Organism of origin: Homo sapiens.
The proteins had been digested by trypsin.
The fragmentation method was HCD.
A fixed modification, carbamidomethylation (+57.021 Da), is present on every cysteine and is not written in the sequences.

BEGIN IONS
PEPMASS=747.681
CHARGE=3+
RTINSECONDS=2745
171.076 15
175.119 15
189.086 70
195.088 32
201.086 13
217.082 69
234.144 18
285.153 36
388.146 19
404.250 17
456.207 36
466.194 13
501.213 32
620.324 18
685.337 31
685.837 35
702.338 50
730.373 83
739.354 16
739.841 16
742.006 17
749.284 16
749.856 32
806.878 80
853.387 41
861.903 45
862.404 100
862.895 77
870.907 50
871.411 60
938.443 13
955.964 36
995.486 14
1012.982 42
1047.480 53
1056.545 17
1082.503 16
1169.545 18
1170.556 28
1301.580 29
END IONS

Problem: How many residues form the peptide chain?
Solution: 21 residues in total.

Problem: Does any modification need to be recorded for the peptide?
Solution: No.

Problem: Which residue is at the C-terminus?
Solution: K, lysine.

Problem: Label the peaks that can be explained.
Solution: 862.404 [y16-NH3²⁺] | 806.878 [y15²⁺] | 189.086 [a2] | 217.082 [b2] | 871.411 [y16²⁺ 13C] | 870.907 [y16²⁺] | 1012.982 [y19²⁺] | 955.964 [y18²⁺] | 285.153 [int(NGL)] | 685.837 [y13²⁺ 13C] | 749.856 [y14²⁺] | 685.337 [y13²⁺] | 388.146 [b4] | 234.144 [y2] | 1169.545 [y11] | 620.324 [y6] | 404.250 [y4] | 742.006 [p-NH3³⁺] | 995.486 [y9]

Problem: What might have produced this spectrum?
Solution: SENGLQNESLSSTHHTDGLSK 0.99